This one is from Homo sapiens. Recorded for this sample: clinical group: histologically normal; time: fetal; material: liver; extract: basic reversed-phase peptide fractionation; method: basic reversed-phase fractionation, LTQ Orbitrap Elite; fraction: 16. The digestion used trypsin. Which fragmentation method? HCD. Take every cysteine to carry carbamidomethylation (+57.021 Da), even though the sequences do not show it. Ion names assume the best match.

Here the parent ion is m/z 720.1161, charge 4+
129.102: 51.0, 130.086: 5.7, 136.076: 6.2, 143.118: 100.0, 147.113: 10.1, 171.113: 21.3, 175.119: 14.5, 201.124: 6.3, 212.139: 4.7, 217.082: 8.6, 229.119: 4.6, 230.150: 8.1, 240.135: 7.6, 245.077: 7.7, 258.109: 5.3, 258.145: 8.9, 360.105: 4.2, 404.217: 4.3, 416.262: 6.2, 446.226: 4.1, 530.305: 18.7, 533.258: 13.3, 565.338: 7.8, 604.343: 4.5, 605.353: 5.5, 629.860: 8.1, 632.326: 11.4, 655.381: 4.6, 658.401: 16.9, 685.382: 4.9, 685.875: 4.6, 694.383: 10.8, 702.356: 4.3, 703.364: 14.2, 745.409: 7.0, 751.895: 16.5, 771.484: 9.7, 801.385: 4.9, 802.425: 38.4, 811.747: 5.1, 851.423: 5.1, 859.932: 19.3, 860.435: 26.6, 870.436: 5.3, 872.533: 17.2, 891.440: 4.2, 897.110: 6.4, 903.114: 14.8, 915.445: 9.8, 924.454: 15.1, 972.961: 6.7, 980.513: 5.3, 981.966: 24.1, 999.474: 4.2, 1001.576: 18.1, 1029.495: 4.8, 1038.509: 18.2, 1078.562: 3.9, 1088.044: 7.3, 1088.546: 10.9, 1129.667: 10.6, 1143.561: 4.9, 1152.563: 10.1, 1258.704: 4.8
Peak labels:
| m/z | ion |
|---|---|
| 175.119 | y1 +R |
| 416.262 | y3 +QL |
| 530.305 | y4 +N |
| 658.401 | y5 +K |
| 771.484 | y6 +L |
| 872.533 | y7 +T |
| 1001.576 | y8 +E |
| 1129.667 | y9 +K |
| 565.338 | y9^2+ |
| 1258.704 | y10 +E |
| 629.860 | y10^2+ |
| 694.383 | y11^2+ +E |
| 751.895 | y12^2+ +D |
| 859.932 | y14^2+ +DT |
| 924.454 | y15^2+ +E |
| 981.966 | y16^2+ +D |
| 1038.509 | y17^2+ +L |
| 1088.044 | y18^2+ +V |
| 1152.563 | y19^2+ +E |
| 903.114 | y23^3+ |
| 171.113 | b2 +GI |
| 258.145 | b3 +S |
| 446.226 | b5 +ST |
| 703.364 | b7 +KE |
| 802.425 | b8 +V |
| 685.382 | y11-18^2+ |
| 685.875 | y11-17^2+ |
| 851.423 | y14-17^2+ |
| 915.445 | y15-18^2+ |
| 972.961 | y16-18^2+ |
| 1029.495 | y17-18^2+ |
| 1143.561 | y19-18^2+ |
| 240.135 | b3-18 |
| 143.118 | a2 |
| 230.150 | a3 |
| 201.124 | int. IS |
| 217.082 | int. DT |
| 229.119 | int. EV |
| 245.077 | int. DE |
| 360.105 | int. DED |
| 404.217 | int. SSTK |
| 860.435 | y14^2+ isotope |
| 1088.546 | y18^2+ isotope |
Call: GISSTKEVLDEDTDEEKETLKNQLR
Posterior probability: 99%
Modified residues: none
Calculated mass: 2876.4251 Da
Intensity explained: 77%
Backbone bonds with an ion: 20 of 24
Species: Homo sapiens
Measured neutral mass: 2876.435 Da